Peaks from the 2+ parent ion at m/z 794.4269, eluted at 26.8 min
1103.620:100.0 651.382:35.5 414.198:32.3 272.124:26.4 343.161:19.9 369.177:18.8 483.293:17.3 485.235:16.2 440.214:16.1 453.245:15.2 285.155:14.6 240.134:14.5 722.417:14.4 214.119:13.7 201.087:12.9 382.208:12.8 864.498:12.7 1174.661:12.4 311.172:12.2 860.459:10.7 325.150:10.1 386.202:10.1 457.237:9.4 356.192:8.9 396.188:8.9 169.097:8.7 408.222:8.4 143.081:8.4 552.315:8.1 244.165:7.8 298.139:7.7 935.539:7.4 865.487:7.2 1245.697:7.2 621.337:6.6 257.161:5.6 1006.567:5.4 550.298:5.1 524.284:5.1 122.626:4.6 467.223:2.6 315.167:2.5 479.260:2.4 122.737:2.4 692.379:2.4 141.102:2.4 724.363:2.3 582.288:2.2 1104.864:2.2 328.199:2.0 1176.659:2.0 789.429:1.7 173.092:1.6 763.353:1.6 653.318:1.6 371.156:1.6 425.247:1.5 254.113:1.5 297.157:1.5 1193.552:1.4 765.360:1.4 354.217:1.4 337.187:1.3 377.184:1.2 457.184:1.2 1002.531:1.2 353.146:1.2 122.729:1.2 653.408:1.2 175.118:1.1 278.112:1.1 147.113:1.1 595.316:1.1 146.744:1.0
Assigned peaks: 141.102 is internal-AP-CO | 143.081 is internal-AA | 147.113 is y1 | 169.097 is internal-AP | 173.092 is a2 | 201.087 is b2 | 214.119 is internal-AAA | 240.134 is internal-AAP | 244.165 is y2 | 254.113 is b3-H2O | 272.124 is b3 | 285.155 is internal-AAAA | 311.172 is internal-AAAP | 315.167 is a4 | 325.150 is b4-H2O | 337.187 is internal-APAP | 343.161 is b4 | 382.208 is internal-PAAAA | 386.202 is a5 | 396.188 is b5-H2O | 408.222 is internal-PAPAA | 414.198 is b5 | 453.245 is internal-PAAAAA | 467.223 is b6-H2O | 483.293 is y5 | 485.235 is b6 | 552.315 is y13++ | 582.288 is b7 | 651.382 is y7 | 722.417 is y8 | 724.363 is b9 | 864.498 is y10 | 935.539 is y11 | 1006.567 is y12 | 1103.620 is y13 | 1174.661 is y14 | 1245.697 is y15
Candidate peptides:
1. AEAAAAPAAAAAPAPAAPK 0.99
Chemical formula: C70H114N20O22 | Calculated mass: 1586.8417 Da | Explained intensity: 77% | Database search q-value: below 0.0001 | Source protein: Acetyltransferase component of pyruvate dehydrogenase complex (Pden_3890, A1B8W2) | Organism: Paracoccus denitrificans | Residues whose order the peaks leave open: A1-E2, P13-A14, P15-A17

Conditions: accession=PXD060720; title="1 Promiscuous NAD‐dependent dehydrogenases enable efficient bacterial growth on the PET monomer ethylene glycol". Species of origin: Paracoccus denitrificans SD1. The sample: material: cells. Proteins were cut into peptides with trypsin. For these measurements the instrument was Orbitrap Exploris 480 and fragmentation was done by HCD.